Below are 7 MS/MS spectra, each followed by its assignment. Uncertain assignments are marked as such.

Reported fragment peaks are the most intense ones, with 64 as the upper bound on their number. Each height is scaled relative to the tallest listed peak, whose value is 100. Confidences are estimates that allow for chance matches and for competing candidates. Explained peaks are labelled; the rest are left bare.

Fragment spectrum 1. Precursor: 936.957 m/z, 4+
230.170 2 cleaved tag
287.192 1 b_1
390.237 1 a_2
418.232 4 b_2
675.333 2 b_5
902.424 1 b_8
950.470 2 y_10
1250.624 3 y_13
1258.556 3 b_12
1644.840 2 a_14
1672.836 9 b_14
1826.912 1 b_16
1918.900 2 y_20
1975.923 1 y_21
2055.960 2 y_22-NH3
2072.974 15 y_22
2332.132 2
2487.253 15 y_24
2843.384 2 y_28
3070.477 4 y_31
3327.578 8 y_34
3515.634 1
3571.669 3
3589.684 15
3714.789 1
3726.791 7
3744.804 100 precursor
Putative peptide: [TMT6plex]-GMP[Oxidation]GSP[Oxidation]GGPGSDGK[TMT6plex]PGPP[Oxidation]GSQGESGRP[Oxidation]GPP[Oxidation]GPSGPR (confidence 25%)

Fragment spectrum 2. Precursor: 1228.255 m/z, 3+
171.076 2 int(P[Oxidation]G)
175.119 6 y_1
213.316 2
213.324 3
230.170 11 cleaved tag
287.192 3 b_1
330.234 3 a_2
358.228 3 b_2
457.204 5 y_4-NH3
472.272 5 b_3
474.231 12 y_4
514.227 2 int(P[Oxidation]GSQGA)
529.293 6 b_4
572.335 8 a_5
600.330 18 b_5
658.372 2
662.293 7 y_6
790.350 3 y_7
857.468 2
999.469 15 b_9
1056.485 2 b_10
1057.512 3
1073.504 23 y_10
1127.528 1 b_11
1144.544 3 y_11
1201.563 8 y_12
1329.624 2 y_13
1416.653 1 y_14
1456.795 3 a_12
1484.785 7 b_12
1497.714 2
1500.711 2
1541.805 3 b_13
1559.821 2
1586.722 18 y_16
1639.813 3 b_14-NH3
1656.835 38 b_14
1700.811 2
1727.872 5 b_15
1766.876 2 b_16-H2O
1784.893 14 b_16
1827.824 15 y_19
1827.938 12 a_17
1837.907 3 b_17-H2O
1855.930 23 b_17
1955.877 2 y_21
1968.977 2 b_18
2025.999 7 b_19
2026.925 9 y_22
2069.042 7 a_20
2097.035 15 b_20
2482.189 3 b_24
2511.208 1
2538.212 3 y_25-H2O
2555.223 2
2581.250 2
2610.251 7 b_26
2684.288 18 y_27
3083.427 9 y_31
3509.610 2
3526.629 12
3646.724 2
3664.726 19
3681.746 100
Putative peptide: [TMT6plex]-GANGAP[Oxidation]GNDGAK[TMT6plex]GDAGAP[Oxidation]GAP[Oxidation]GSQGAP[Oxidation]GLQGMP[Oxidation]GER (confidence 70%)

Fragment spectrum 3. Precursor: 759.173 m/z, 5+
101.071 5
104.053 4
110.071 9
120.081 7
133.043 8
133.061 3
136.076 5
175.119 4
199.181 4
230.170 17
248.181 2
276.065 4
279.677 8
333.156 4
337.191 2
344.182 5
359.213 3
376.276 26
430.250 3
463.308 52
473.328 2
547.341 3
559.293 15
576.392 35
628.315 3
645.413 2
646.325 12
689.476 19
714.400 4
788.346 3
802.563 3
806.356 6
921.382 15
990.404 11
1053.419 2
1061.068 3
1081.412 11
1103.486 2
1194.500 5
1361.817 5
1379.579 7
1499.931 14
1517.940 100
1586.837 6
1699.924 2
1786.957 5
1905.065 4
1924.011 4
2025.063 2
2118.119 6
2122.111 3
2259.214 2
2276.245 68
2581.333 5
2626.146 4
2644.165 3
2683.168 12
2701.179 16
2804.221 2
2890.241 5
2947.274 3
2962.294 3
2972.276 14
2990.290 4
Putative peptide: no reliable match

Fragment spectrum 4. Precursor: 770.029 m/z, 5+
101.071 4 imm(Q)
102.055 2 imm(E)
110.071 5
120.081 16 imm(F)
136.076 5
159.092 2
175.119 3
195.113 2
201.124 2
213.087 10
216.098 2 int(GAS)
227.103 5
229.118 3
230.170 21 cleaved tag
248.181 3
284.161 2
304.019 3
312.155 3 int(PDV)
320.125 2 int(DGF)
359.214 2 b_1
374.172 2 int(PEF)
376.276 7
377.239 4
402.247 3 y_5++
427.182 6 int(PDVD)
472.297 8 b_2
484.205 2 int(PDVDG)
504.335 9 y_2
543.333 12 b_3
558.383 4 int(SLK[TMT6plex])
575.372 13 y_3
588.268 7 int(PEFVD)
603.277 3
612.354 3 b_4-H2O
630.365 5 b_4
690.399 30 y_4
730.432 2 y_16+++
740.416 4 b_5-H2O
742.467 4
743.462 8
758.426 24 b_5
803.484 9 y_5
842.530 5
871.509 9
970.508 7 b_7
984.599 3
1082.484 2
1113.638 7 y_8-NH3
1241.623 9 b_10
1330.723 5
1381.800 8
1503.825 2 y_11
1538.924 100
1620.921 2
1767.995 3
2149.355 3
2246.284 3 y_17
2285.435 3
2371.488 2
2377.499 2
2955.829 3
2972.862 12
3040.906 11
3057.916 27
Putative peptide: [TMT6plex]-ELASQPDVDGFLVGGASLK[TMT6plex]PEFVDIIN[Deamidated]AK[TMT6plex]Q (confidence 90%)
Mods: a TMT 6/10/11-plex tag on the N-terminus, a TMT 6/10/11-plex tag on K19, deamidation on N27 and a TMT 6/10/11-plex tag on K29
Monoisotopic mass: 3845.1071 Da
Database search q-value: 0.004
Organism: Homo sapiens
Order not shown by the fragments: P6-D7, V8-G10, F11-V13, G15-K19, P20-I25, K29-Q30

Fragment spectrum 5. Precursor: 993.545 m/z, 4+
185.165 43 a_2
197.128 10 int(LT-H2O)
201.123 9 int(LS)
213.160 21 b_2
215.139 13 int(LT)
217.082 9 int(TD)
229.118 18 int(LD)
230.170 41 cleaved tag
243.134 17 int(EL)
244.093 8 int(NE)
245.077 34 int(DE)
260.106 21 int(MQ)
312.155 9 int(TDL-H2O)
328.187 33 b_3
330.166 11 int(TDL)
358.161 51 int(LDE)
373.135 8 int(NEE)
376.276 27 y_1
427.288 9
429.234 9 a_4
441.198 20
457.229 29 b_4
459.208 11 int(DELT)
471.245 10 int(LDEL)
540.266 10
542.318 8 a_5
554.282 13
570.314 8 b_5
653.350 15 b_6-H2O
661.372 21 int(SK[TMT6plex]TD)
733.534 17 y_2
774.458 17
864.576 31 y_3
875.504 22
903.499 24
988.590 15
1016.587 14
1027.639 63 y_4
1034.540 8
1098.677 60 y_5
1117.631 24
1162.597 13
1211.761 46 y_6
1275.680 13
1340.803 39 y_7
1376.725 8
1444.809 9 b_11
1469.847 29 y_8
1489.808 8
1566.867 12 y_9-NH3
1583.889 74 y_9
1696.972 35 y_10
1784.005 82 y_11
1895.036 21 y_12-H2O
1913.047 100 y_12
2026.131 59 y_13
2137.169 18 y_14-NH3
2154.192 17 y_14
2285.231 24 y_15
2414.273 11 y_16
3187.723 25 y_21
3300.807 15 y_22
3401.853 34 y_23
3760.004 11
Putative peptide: VLDELTLSK[TMT6plex]TDLEMQIESLNEELAYMK[TMT6plex]K[TMT6plex] (confidence 99%)
Mods: a TMT 6/10/11-plex tag on K9, a TMT 6/10/11-plex tag on K27 and a TMT 6/10/11-plex tag on K28
Monoisotopic mass: 3970.1503 Da
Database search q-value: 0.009
Organism: Homo sapiens
Order not shown by the fragments: V1-L2, S8-D11

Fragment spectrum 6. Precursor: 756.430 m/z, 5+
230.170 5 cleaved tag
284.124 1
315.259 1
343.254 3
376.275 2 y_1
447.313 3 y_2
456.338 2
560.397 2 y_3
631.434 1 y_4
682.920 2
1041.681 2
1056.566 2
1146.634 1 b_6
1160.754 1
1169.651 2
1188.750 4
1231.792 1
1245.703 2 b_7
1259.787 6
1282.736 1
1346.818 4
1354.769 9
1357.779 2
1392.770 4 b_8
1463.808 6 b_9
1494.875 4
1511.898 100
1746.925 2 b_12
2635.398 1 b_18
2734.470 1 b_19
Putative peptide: [TMT6plex]-K[TMT6plex]LGN[Deamidated]NC[Carbamidomethyl]VFAPADVTSEK[TMT6plex]DVQTALALAK[TMT6plex] (confidence 45%) / [TMT6plex]-K[TMT6plex]LGNN[Deamidated]C[Carbamidomethyl]VFAPADVTSEK[TMT6plex]DVQTALALAK[TMT6plex] (confidence 40%)
Organism: Homo sapiens

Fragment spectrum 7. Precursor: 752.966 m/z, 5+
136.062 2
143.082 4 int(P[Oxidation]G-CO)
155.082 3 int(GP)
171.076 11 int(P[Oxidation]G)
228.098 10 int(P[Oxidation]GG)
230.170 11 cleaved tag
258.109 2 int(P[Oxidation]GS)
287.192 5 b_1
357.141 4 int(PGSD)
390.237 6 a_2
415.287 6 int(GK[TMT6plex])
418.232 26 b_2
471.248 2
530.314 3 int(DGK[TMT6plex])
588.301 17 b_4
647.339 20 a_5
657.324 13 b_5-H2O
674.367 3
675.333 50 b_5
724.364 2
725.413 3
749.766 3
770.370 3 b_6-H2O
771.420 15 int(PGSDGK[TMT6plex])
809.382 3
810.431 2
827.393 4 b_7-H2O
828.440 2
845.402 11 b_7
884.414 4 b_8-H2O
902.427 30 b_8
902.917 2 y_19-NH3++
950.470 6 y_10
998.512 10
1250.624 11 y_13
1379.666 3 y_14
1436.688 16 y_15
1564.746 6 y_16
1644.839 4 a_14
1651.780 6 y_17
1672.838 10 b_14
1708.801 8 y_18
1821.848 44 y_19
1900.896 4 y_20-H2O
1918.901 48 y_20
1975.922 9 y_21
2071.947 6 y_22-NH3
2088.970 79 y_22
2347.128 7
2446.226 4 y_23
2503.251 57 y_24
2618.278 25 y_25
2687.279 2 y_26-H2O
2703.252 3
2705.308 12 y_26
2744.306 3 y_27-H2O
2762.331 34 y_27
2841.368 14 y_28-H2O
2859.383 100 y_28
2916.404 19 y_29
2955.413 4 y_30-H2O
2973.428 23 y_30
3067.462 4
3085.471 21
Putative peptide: [TMT6plex]-GMP[Oxidation]GSP[Oxidation]GGPGSDGK[TMT6plex]P[Oxidation]GPP[Oxidation]GSQGESGRP[Oxidation]GPP[Oxidation]GPSGPR (confidence 50%)

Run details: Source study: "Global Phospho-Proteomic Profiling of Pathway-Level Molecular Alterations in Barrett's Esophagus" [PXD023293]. Taxonomy: Homo sapiens. The enzyme used for digestion was trypsin. Acquisition instrument: Q Exactive HF-X. The peak lists were processed by MaxQuant, which moves fragments of known charge to their 1+ m/z.